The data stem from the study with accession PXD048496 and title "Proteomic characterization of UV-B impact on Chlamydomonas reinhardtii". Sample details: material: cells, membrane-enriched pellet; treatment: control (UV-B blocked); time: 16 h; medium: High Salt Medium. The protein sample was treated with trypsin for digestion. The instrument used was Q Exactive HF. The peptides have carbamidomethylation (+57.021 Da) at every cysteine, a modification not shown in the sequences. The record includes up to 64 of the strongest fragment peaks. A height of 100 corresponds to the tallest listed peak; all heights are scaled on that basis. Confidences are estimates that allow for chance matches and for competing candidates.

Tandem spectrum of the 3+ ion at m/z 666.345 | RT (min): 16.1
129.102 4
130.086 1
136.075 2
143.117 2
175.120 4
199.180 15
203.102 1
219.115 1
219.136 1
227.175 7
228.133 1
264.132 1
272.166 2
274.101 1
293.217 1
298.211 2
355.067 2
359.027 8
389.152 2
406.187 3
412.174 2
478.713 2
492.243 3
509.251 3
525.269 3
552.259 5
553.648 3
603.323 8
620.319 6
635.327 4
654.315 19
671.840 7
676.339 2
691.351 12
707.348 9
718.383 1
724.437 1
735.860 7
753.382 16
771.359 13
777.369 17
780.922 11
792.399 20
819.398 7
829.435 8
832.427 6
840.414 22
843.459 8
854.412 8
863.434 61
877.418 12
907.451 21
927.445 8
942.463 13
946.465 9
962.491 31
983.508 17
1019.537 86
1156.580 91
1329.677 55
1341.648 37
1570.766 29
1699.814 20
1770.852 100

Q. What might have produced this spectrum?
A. IIAETGAGQHGVATATICAR
Estimated confidence: 99%

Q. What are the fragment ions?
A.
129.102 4 none
130.086 1 none
136.075 2 none
143.117 2 none
175.120 4 y1
199.180 15 a2
203.102 1 none
219.115 1 none
219.136 1 none
227.175 7 b2
228.133 1 internal GVA
264.132 1 none
272.166 2 none
274.101 1 none
293.217 1 none
298.211 2 b3
355.067 2 none
359.027 8 none
389.152 2 y3-NH3
406.187 3 y3
412.174 2 none
478.713 2 none
492.243 3 none
509.251 3 b11-H2O^2
525.269 3 none
552.259 5 none
553.648 3 none
603.323 8 b13^2
620.319 6 y5
635.327 4 none
654.315 19 none
671.840 7 none
676.339 2 none
691.351 12 y6
707.348 9 none
718.383 1 none
724.437 1 none
735.860 7 none
753.382 16 none
771.359 13 none
777.369 17 y16-NH3^2
780.922 11 none
792.399 20 y7
819.398 7 none
829.435 8 none
832.427 6 none
840.414 22 none
843.459 8 none
854.412 8 none
863.434 61 y8
877.418 12 y18-NH3^2
907.451 21 none
927.445 8 none
942.463 13 y19^2
946.465 9 none
962.491 31 y9
983.508 17 none
1019.537 86 y10
1156.580 91 y11
1329.677 55 none
1341.648 37 y13
1570.766 29 y16
1699.814 20 y17
1770.852 100 y18

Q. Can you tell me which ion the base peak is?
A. m/z 1770.852 is identified as y18, representing the last 18 residues (AETGAGQHGVATATICAR), charge 1+.

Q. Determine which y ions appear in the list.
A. y1, y3, y5, y6, y7, y8, y9, y10, y11, y13, y16, y17, y18 and y19.

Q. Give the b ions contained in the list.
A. b2, b3 and b13.

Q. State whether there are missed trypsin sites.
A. No site was missed.